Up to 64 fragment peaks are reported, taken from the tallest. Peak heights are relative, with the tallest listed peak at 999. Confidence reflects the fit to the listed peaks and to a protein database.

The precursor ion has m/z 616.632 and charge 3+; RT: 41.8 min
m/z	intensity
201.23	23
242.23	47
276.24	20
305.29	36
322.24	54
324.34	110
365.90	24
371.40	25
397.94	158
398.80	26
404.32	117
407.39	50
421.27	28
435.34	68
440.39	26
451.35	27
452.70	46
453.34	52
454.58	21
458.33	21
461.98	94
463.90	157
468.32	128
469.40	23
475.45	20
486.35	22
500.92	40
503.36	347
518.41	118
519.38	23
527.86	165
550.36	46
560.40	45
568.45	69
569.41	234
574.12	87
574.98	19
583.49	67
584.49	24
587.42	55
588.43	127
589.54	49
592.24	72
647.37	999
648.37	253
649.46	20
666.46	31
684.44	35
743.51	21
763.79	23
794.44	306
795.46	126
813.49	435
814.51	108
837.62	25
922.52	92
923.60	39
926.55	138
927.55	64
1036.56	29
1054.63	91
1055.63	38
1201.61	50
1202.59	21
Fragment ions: 322.24 [y2], 435.34 [y3], 550.36 [y4], 647.37 [y5], 324.34 [y5++], 794.44 [y6], 397.94 [y6++], 922.52 [y7], 461.98 [y7++], 518.41 [y8++], 468.32 [b1], 684.44 [b3], 813.49 [b4], 926.55 [b5], 463.90 [b5++], 1054.63 [b6], 527.86 [b6++], 1201.61 [b7], 837.62 [b11++], 305.29 [y2-NH3], 666.46 [b3-H2O], 1036.56 [b6-H2O], 440.39 [a1], 569.41 [a2], 469.40 [b1 iso1], 648.37 [y5 iso1], 814.51 [b4 iso1], 923.60 [y7 iso1], 927.55 [b5 iso1], 1055.63 [b6 iso1], 1202.59 [b7 iso1]
Call: [iTRAQ8plex]-YESELQM[Oxidation]PDIM[Oxidation]R
How sure: near certain, 99%
Other contenders: none in contention
Formula: C71[13C]7H126N19[15N]O27S2
Theoretical neutral mass: 1846.8748 Da
Share of listed intensity explained: 70%
Bonds covered: 10 of 11
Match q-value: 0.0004
Residues whose order the peaks leave open: E2-S3

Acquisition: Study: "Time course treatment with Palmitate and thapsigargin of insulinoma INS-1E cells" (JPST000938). Source organism: Rattus rattus. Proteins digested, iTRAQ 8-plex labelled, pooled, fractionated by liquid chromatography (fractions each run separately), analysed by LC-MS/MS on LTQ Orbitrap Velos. Sample details: material: INS-1E insulinoma cells; strain: INS-1E. Cleaved with trypsin. Fragmentation was carried out by CID, with LTQ Orbitrap Velos as the instrument. Fragment tolerance: 0.5 m/z.